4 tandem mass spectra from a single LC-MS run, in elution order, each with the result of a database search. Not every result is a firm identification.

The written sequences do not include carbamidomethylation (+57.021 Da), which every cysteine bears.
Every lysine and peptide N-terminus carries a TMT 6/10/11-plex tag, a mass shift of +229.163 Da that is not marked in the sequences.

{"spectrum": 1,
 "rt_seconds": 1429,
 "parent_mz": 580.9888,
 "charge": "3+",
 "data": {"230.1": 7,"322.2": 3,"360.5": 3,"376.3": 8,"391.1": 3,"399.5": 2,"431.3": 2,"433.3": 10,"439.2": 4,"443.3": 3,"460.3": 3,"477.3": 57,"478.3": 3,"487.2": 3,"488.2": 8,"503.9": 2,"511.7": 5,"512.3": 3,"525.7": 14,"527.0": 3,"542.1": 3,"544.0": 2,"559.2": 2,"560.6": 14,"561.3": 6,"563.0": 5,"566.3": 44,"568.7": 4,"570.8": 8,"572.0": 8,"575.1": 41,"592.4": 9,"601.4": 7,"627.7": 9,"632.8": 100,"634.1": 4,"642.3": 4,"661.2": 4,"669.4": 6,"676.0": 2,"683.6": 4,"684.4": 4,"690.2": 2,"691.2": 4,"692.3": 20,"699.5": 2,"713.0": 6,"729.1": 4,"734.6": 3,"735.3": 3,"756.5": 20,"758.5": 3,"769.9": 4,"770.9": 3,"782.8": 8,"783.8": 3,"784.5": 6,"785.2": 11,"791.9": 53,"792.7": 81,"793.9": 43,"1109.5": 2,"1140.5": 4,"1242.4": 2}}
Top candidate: no confident match

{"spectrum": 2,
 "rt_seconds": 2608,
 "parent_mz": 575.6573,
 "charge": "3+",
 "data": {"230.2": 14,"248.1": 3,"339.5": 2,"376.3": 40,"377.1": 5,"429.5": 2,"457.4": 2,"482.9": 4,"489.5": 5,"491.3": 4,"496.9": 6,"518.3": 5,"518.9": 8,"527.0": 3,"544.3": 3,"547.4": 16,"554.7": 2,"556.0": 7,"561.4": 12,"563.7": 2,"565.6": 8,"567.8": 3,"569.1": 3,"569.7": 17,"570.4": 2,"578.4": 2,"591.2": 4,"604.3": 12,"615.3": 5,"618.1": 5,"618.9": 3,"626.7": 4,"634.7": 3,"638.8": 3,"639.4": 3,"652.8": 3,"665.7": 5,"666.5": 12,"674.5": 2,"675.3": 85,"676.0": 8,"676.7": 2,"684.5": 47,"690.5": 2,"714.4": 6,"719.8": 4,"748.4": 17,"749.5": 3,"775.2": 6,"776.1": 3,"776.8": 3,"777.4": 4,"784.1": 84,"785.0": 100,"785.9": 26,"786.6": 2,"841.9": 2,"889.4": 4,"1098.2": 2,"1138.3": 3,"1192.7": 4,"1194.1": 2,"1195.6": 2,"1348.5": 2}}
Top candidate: GAVSAVQQELDK plus a sodium ion in place of a proton (+21.982 Da), site not determined (fairly high)
Interpreted peaks: 376.3 -> y1+, 491.3 -> y2+, 604.3 -> y3+, 556.0 -> y7++, 591.2 -> y8++, 684.5 -> y10++, 719.8 -> y11++, 457.4 -> b3+, 544.3 -> b4+, 615.3 -> b5+, 714.4 -> b6+, 561.4 -> b9++, 675.3 -> b11++, 666.5 -> b11-H2O++, 569.7 -> p-H2O+++, 377.1 -> y1+ 13C

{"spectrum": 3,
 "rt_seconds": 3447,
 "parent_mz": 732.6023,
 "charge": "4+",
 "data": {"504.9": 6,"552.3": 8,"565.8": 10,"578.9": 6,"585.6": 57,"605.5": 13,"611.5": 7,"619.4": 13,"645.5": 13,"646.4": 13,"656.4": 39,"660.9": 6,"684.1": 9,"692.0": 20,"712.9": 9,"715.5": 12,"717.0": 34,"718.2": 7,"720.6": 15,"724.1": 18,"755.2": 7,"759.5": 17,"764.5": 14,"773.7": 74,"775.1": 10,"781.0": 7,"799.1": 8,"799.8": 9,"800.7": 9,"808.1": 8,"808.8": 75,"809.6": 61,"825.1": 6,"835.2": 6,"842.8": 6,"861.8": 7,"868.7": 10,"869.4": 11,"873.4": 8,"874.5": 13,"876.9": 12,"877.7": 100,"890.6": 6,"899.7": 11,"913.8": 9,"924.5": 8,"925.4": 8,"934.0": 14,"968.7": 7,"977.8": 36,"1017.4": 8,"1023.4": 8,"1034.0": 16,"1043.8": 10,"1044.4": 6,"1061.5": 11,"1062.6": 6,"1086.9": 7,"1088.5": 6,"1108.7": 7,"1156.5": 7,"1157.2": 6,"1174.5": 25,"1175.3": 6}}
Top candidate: unknown

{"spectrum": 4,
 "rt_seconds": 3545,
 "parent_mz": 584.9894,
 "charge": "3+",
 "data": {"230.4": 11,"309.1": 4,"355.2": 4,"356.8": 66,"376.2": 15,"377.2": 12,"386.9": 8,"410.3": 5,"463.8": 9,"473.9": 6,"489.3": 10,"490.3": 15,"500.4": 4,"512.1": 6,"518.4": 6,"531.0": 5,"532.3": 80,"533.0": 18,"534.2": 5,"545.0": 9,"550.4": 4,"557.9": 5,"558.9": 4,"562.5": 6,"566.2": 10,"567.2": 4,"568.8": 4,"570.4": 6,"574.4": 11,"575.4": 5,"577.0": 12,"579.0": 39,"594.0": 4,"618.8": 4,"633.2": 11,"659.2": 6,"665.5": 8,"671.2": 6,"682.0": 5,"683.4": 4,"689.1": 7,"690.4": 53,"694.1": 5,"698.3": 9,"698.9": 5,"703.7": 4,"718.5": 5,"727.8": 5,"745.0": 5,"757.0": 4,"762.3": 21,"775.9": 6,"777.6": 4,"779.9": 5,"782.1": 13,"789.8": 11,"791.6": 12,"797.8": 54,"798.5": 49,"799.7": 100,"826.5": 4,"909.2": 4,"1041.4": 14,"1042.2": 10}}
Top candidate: SALYYVDLSGGK with a sodium ion in place of a proton (+21.982 Da) (unlocalised) (low)
Interpreted peaks: 376.2 -> y1+, 490.3 -> y3+, 690.4 -> y5+, 545.0 -> y8++, 683.4 -> y10++, 532.3 -> b7++, 463.8 -> y7++ or b6++, 579.0 -> p-H2O+++

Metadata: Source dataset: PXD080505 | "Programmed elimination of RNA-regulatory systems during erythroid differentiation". The study covers Homo sapiens and Mus musculus. Experimental condition: material: sorted blood reticulocytes; method: TMT multiplexed, SPS-MS3 with FAIMS; fraction: BPRP fraction 02. The proteins had been digested by trypsin. Fragmentation: CID. Fragment tolerance: 0.5 m/z.